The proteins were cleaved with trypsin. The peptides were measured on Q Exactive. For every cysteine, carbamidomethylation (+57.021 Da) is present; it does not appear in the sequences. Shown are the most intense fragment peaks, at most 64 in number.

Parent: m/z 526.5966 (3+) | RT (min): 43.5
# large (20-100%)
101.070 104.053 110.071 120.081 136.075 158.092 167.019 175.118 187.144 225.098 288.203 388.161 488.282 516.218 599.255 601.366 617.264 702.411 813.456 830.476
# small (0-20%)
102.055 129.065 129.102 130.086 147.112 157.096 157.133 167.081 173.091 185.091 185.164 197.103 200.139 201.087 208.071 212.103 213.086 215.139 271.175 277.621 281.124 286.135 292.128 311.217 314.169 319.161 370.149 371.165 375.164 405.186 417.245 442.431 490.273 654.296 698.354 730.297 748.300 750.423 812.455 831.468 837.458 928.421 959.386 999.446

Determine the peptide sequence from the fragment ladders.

The precursor sits at m/z 526.5966 with charge 3+, so the neutral mass is 1576.768 Da.

Reading the y ions from the C-terminus, with water plus a proton (19.018) as the start:
y1 175.118: +156.100 = R
y2 288.203: +113.085 = L/I
y3 417.245: +129.042 = E
y4 488.282: +71.037 = A
y5 601.366: +113.084 = L/I
y6 702.411: +101.045 = T
y7 830.476: +128.065 = Q
Subtract the last y ion from the whole peptide (MH+): 747.30 = unidentified residues

b-ion series, N-terminus onward, starting at 1.007 (a proton):
b2 225.098: +224.091 = a gap consistent with H + S
b3 388.161: +163.063 = Y
b4 516.218: +128.057 = Q
b5 617.264: +101.046 = T
b6 748.300: +131.036 = M

These singly charged ions give only part of the sequence: (224.091 Da)YQTMQTLAELR. Read L as L or I.

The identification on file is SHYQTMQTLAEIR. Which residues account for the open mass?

224.091 Da is SH, whose residues add up to 224.091.
Whole peptide: calculated 1576.767 Da, measured 1576.768.

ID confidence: 99%
Fragment annotation: y1 +R (175.118) | y2 +I (288.203) | y3 +E (417.245) | y4 +A (488.282) | y5 +L (601.366) | y6 +T (702.411) | y7 +Q (830.476) | b2 +SH (225.098) | b3 +Y (388.161) | b4 +Q (516.218) | b5 +T (617.264) | b6 +M (748.300) | y1-NH3 (158.092) | y2-NH3 (271.175) | y7-H2O (812.455) | b3-H2O (370.149) | b5-H2O (599.255) | b6-H2O (730.297) | a2 (197.103) | internal AE-CO (173.091) | internal TL-CO (187.144) | internal AE (201.087) | internal TL (215.139) | internal YQ (292.128) | internal LAE (314.169) | imm(Q) (101.070) | imm(E) (102.055) | imm(M) (104.053) | imm(H) (110.071) | imm(Y) (136.075)